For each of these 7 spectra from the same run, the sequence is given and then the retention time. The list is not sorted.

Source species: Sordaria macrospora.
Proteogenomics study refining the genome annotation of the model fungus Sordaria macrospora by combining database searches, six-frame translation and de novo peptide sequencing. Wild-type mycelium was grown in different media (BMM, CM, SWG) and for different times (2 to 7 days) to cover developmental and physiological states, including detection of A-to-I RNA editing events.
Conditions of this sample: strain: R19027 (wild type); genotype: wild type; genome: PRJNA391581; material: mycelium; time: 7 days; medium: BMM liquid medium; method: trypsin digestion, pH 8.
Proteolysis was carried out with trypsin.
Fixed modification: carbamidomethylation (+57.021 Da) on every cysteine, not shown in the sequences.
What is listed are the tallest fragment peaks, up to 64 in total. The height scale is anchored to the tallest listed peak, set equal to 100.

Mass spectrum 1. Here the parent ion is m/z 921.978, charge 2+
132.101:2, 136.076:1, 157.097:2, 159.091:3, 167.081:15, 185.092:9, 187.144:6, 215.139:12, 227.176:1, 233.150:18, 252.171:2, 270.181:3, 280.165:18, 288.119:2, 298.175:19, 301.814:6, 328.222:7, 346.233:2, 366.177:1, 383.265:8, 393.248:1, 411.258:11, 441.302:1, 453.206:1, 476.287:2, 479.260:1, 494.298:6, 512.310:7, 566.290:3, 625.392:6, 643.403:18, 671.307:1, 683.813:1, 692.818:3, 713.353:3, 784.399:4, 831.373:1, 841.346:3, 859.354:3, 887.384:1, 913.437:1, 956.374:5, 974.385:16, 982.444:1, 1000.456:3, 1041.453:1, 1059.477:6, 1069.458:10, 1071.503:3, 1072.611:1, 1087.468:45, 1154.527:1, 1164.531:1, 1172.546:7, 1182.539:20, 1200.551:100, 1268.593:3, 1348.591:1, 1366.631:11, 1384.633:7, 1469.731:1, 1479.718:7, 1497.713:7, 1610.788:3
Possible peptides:
1) EASEAFSHDLLPSLLTL (99%)
Ion assignments: 132.101 -> y1; 233.150 -> y2; 346.233 -> y3; 643.403 -> y6; 288.119 -> b3; 859.354 -> b8; 974.385 -> b9; 1087.468 -> b10; 1200.551 -> b11; 1384.633 -> b13; 692.818 -> b13++; 1497.713 -> b14; 1610.788 -> b15; 215.139 -> y2-H2O; 328.222 -> y3-H2O; 441.302 -> y4-H2O; 625.392 -> y6-H2O; 841.346 -> b8-H2O; 956.374 -> b9-H2O; 1069.458 -> b10-H2O; 1182.539 -> b11-H2O; 1366.631 -> b13-H2O; 683.813 -> b13-H2O++; 1479.718 -> b14-H2O; 1059.477 -> a10; 1469.731 -> a14; 157.097 -> internal PS-CO; 167.081 -> internal PS-H2O; 185.092 -> internal PS; 227.176 -> internal LL; 280.165 -> internal LPS-H2O; 298.175 -> internal LPS; 366.177 -> internal HDL; 411.258 -> internal LLPS; 453.206 -> internal SHDL; 479.260 -> internal HDLL; 512.310 -> internal PSLLT
Retention time: 101.3 min

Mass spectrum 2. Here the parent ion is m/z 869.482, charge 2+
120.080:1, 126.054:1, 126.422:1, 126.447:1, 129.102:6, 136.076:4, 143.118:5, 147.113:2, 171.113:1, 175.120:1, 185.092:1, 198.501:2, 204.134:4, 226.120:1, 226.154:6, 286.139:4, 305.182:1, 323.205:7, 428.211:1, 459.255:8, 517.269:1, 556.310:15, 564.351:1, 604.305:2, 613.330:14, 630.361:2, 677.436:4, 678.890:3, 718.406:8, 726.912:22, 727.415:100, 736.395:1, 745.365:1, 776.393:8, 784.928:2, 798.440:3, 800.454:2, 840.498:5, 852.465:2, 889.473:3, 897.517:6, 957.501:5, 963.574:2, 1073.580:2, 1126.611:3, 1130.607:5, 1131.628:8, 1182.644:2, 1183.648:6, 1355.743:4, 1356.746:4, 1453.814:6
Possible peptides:
1) GIDPPKGALLYGPPGTGK (99%)
Ion assignments: 147.113 -> y1; 204.134 -> y2; 305.182 -> y3; 459.255 -> y5; 556.310 -> y6; 613.330 -> y7; 776.393 -> y8; 889.473 -> y9; 1130.607 -> y12; 726.912 -> y15++; 171.113 -> b2; 286.139 -> b3; 736.395 -> b8; 1182.644 -> b12; 129.102 -> y1-H2O; 718.406 -> y15-NH3++; 143.118 -> a2; 323.205 -> internal PPK; 564.351 -> internal PPKGAL; 136.076 -> imm(Y)
Retention time: 47.2 min

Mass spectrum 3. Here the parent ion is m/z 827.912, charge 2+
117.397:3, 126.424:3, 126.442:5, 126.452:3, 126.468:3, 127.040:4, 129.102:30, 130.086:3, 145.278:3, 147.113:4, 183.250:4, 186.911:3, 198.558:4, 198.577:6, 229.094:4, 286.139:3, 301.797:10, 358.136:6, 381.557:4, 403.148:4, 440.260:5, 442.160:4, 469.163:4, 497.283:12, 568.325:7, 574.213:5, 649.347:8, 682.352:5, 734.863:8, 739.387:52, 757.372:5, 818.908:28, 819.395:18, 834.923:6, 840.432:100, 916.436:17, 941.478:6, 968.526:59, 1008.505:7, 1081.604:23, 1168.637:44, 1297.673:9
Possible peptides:
1) GGNEESLKTGNAGPRPA (99%)
Ion assignments: 440.260 -> y4; 497.283 -> y5; 568.325 -> y6; 682.352 -> y7; 739.387 -> y8; 840.432 -> y9; 968.526 -> y10; 1081.604 -> y11; 1168.637 -> y12; 1297.673 -> y13; 649.347 -> y13++; 229.094 -> b3; 358.136 -> b4; 574.213 -> b6; 916.436 -> b9; 734.863 -> b15++; 469.163 -> b5-H2O; 818.908 -> precursor-H2O++; 819.395 -> precursor-NH3++
Retention time: 9.7 min

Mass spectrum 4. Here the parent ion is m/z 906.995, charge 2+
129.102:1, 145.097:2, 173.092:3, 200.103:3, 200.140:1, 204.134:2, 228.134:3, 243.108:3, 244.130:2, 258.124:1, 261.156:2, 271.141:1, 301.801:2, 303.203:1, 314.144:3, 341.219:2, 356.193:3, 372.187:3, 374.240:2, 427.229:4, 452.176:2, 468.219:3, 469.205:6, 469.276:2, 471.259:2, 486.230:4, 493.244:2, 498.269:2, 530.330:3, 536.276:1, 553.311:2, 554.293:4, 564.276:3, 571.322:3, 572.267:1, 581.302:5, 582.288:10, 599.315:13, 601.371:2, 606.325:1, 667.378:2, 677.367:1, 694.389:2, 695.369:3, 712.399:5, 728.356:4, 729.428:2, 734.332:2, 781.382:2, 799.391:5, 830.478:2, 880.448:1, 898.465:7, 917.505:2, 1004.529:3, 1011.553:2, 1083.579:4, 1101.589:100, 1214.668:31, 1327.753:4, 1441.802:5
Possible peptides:
1) TAAQNIIPSSTGAAK(fo)AVGK (90%)
Ion assignments: 204.134 -> y2; 303.203 -> y3; 374.240 -> y4; 530.330 -> y5; 601.371 -> y6; 729.428 -> y8; 830.478 -> y9; 917.505 -> y10; 1004.529 -> y11; 1101.589 -> y12; 1214.668 -> y13; 1327.753 -> y14; 1441.802 -> y15; 173.092 -> b2; 244.130 -> b3; 372.187 -> b4; 486.230 -> b5; 599.315 -> b6; 712.399 -> b7; 129.102 -> y1-H2O; 1083.579 -> y12-H2O; 468.219 -> b5-H2O; 469.205 -> b5-NH3; 581.302 -> b6-H2O; 582.288 -> b6-NH3; 694.389 -> b7-H2O; 695.369 -> b7-NH3; 145.097 -> a2; 571.322 -> a6; 200.103 -> internal AQ; 200.140 -> internal NI-CO; 228.134 -> internal NI; 243.108 -> internal QN; 271.141 -> internal AAQ; 314.144 -> internal AQN; 341.219 -> internal NII; 356.193 -> internal QNI; 427.229 -> internal AQNI; 469.276 -> internal QNII
Retention time: 44.0 min

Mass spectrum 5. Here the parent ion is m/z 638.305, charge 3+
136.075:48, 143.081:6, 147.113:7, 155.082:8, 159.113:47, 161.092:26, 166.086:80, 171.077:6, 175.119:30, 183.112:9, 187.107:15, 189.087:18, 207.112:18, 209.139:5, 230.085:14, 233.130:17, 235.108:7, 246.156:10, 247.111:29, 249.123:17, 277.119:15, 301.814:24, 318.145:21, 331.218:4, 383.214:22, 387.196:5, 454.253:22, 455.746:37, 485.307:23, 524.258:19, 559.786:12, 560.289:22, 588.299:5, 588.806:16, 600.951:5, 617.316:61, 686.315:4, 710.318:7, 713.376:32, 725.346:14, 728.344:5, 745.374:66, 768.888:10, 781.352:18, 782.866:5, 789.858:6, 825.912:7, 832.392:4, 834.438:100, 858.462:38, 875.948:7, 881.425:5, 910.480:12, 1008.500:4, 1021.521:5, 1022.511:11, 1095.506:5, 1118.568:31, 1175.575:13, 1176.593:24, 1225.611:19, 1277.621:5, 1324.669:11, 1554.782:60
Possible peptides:
1) TSFEGDTGPYLQYAHAR (90%)
Ion assignments: 175.119 -> y1; 246.156 -> y2; 383.214 -> y3; 454.253 -> y4; 617.316 -> y5; 745.374 -> y6; 858.462 -> y7; 1021.521 -> y8; 1118.568 -> y9; 559.786 -> y9++; 1175.575 -> y10; 588.299 -> y10++; 189.087 -> b2; 728.344 -> y6-NH3; 171.077 -> b2-H2O; 318.145 -> b3-H2O; 161.092 -> a2; 136.075 -> imm(Y)
Retention time: 43.2 min

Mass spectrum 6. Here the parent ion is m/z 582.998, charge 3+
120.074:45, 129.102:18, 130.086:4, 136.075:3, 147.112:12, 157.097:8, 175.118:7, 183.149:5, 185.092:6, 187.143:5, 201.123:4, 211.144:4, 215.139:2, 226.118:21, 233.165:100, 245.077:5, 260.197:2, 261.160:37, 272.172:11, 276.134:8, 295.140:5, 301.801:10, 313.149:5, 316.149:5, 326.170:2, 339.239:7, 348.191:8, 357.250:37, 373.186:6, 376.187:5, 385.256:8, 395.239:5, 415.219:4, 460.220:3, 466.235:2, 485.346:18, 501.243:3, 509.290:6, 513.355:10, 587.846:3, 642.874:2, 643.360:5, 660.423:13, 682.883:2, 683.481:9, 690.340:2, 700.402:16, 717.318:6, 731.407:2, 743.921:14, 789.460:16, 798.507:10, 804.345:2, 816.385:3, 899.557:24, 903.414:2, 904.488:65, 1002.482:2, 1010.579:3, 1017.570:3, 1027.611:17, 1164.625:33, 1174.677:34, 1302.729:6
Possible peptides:
1) FLSPQFQTDVVKPLK (99%)
Ion assignments: 147.112 -> y1; 260.197 -> y2; 357.250 -> y3; 485.346 -> y4; 683.481 -> y6; 798.507 -> y7; 899.557 -> y8; 1027.611 -> y9; 1174.677 -> y10; 587.846 -> y10++; 1302.729 -> y11; 700.402 -> y12++; 743.921 -> y13++; 261.160 -> b2; 348.191 -> b3; 129.102 -> y1-H2O; 130.086 -> y1-NH3; 339.239 -> y3-H2O; 1010.579 -> y9-NH3; 642.874 -> y11-H2O++; 643.360 -> y11-NH3++; 233.165 -> a2; 157.097 -> internal SP-CO; 183.149 -> internal PL-CO; 185.092 -> internal SP; 201.123 -> internal LS; 211.144 -> internal PL; 226.118 -> internal PQ; 276.134 -> internal QF; 295.140 -> internal SPQ-H2O; 313.149 -> internal SPQ; 316.149 -> internal TDV; 373.186 -> internal PQF; 415.219 -> internal TDVV; 460.220 -> internal SPQF; 501.243 -> internal PQFQ; 717.318 -> internal PQFQTD
Retention time: 55.6 min

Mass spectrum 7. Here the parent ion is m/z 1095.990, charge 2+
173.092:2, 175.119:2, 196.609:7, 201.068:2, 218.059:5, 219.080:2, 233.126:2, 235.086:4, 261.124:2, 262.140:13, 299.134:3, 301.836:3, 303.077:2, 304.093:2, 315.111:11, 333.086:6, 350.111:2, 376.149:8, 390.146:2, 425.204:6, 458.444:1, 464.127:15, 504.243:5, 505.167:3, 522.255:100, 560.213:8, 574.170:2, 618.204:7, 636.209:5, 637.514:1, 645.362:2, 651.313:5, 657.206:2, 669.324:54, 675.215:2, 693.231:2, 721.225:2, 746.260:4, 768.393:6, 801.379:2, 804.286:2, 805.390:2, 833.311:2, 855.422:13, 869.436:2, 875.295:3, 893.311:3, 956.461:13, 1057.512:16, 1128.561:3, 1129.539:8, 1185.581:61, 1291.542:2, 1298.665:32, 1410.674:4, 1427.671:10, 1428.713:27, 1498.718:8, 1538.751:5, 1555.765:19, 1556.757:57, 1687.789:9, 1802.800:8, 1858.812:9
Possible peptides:
1) ATCGN(deam)MGAEIGATTSVFPYDK (95%)
Ion assignments: 262.140 -> y2; 425.204 -> y3; 522.255 -> y4; 669.324 -> y5; 768.393 -> y6; 855.422 -> y7; 956.461 -> y8; 1057.512 -> y9; 1128.561 -> y10; 1185.581 -> y11; 1298.665 -> y12; 1498.718 -> y14; 1555.765 -> y15; 173.092 -> b2; 390.146 -> b4; 505.167 -> b5; 636.209 -> b6; 693.231 -> b7; 893.311 -> b9; 504.243 -> y4-H2O; 651.313 -> y5-H2O; 1410.674 -> y13-NH3; 1538.751 -> y15-NH3; 315.111 -> b3-H2O; 618.204 -> b6-H2O; 675.215 -> b7-H2O; 746.260 -> b8-H2O; 875.295 -> b9-H2O; 218.059 -> internal CG; 261.124 -> internal PY; 333.086 -> internal CGN(deam); 376.149 -> internal PYD; 464.127 -> internal CGN(deam)M
Retention time: 69.6 min